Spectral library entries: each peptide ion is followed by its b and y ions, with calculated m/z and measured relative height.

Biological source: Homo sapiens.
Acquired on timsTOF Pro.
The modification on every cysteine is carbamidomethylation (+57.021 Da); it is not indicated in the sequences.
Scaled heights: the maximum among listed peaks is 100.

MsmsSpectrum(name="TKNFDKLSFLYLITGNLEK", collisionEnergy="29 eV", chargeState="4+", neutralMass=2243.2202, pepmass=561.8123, peak_list={
    230.150: (100, "b2+"),
    424.237: (78, "b7++"),
    491.261: (74, "b4+"),
    503.282: (47, "y4+"),
    560.304: (47, "y5+"),
    661.352: (56, "y6+"),
    679.361: (43, "b11++"),
    774.436: (28, "y7+"),
    847.467: (10, "b7+"),
    887.520: (50, "y8+"),
    934.499: (56, "b8+"),
    1194.652: (13, "b10+"),
    1357.715: (30, "b11+")
})

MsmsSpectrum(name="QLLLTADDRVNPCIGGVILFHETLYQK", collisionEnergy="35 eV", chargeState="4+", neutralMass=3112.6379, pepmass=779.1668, peak_list={
    242.150: (62, "b2+"),
    355.234: (33, "b3+"),
    533.272: (68, "y8++"),
    551.319: (100, "y4+"),
    589.814: (51, "y9++"),
    752.912: (55, "y13++"),
    781.409: (12, "y6+"),
    918.468: (46, "y7+"),
    1044.551: (14, "y18++"),
    1065.536: (36, "y8+"),
    1178.620: (32, "y9+")
})

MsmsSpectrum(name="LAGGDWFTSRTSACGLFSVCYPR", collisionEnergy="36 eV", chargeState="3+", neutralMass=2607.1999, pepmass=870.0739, peak_list={
    391.187: (91, "y6++"),
    414.198: (41, "b5+"),
    546.267: (32, "b10++"),
    600.278: (79, "b6+"),
    1004.972: (64, "y17++"),
    1007.478: (64, "b19++"),
    1041.519: (64, "y8+"),
    1098.012: (83, "y18++"),
    1098.540: (81, "y9+"),
    1169.025: (100, "b21++"),
    1517.688: (68, "y13+")
})

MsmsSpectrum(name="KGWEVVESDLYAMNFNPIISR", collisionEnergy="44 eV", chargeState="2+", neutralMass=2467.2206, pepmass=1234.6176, peak_list={
    375.235: (55, "y3+"),
    585.372: (57, "y5+"),
    828.425: (57, "b7+"),
    960.526: (40, "y8+"),
    1162.604: (21, "y10+"),
    1306.631: (100, "b11+"),
    1325.667: (87, "y11+"),
    1438.751: (70, "y12+")
})

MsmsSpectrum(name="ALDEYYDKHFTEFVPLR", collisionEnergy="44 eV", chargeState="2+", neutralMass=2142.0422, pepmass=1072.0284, peak_list={
    385.256: (31, "y3+"),
    484.324: (77, "y4+"),
    592.261: (100, "b5+"),
    861.483: (57, "y7+"),
    870.352: (28, "b7+"),
    998.447: (45, "b8+"),
    1008.551: (47, "y8+"),
    1145.610: (45, "y9+"),
    1273.705: (12, "y10+"),
    1551.795: (54, "y12+")
})